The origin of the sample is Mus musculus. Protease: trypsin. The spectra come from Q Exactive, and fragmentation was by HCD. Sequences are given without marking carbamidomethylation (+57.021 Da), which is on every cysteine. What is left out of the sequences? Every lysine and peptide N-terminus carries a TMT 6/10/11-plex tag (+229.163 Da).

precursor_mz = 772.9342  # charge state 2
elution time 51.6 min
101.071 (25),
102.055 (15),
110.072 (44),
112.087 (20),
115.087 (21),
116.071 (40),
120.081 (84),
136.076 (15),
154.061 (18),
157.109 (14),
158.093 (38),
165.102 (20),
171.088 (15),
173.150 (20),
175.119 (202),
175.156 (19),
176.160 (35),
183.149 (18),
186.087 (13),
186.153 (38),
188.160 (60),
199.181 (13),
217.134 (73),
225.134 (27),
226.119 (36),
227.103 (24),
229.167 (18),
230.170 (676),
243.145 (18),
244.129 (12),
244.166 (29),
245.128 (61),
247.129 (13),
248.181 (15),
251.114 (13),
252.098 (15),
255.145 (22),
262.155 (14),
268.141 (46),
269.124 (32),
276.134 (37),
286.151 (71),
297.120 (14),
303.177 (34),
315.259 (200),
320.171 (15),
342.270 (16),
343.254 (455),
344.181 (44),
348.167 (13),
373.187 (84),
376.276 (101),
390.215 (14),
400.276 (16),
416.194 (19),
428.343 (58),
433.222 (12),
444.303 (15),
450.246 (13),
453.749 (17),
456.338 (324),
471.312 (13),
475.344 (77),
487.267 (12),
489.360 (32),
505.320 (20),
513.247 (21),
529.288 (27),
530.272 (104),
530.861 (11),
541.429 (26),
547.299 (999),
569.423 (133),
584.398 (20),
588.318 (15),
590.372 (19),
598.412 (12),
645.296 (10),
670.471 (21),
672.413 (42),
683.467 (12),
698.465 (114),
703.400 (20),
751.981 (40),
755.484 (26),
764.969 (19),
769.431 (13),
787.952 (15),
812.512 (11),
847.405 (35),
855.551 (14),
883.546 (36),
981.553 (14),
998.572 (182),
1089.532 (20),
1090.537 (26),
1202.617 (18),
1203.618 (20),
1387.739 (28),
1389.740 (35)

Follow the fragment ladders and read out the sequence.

At charge 2+, a precursor m/z of 772.9342 gives a neutral mass of 1543.854 Da.

y series, C-terminal end first, starting from the mass of water plus a proton (19.018):
y1 175.119: +156.101 = R
y2 303.177: +128.058 = Q
y3 450.246: +147.069 = F
y4 547.299: +97.053 = P
y? 847.405: +300.106 = possibly H + Y, or N + W (order not shown)
y? 1089.532: +242.127 = possibly E + L/I (order not shown)
y? 1202.617: +113.085 = L/I
From the last y ion up to MH+: 342.24 = L/I with the terminal +229.16

From the N-terminus, the b series, with one proton (1.007) as its origin:
b1 343.254: +342.247 = L/I with the terminal +229.16
b2 456.338: +113.084 = L/I
b3 569.423: +113.085 = L/I
b4 698.465: +129.042 = E
b5 755.484: +57.019 = G
b6 883.546: +128.062 = Q
b7 998.572: +115.026 = D

The peptide LILEGQDPFQR is the match, with a theoretical mass of 1543.856 Da. The mass differences alone cannot distinguish L from I.

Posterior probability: 99%
Peak labels: 175.119 y1 | 303.177 y2 | 450.246 y3 | 547.299 y4 | 847.405 y7 | 1089.532 y9 | 1202.617 y10 | 343.254 b1 | 456.338 b2 | 569.423 b3 | 698.465 b4 | 755.484 b5 | 883.546 b6 | 998.572 b7 | 157.109 y1-H2O | 158.093 y1-NH3 | 286.151 y2-NH3 | 433.222 y3-NH3 | 529.288 y4-H2O | 530.272 y4-NH3 | 645.296 y5-NH3 | 981.553 b7-NH3 | 315.259 a1 | 428.343 a2 | 541.429 a3 | 670.471 a4 | 855.551 a6 | 186.087 internal-GQ | 217.134 internal-PF-CO | 245.128 internal-PF | 276.134 internal-FQ | 373.187 internal-PFQ | 101.071 imm. Q | 102.055 imm. E | 112.087 imm. R-NH3 | 120.081 imm. F | 230.170 intact tag | 1090.537 y9+i | 1203.618 y10+i